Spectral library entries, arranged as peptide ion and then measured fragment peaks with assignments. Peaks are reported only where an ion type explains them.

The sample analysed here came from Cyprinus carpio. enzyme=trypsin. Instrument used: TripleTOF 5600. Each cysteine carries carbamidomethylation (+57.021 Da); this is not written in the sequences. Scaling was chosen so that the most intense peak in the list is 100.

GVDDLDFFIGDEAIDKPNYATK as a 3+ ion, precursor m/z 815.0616
120.080 ... 53 [immonium F]; 129.102 ... 66 [a2]; 136.076 ... 52 [immonium Y];
157.099 ... 33 [b2]; 207.112 ... 66 [YA-CO internal]; 231.062 ... 20 [DD internal];
235.107 ... 39 [YA internal]; 248.160 ... 26 [y2]; 319.200 ... 26 [y3];
387.148 ... 26 [b4]; 616.330 ... 59 [y11-H2O++]; 693.357 ... 65 [y6];
711.352 ... 65 [y13++]; 767.889 ... 46 [y14++]; 821.439 ... 59 [y7];
841.430 ... 50 [y15++]; 936.472 ... 85 [y8]; 972.485 ... 64 [y17++];
1049.559 ... 45 [y9]; 1120.589 ... 26 [y10]; 1249.628 ... 26 [y11];
1421.680 ... 100 [y13]
Reliability: 0.99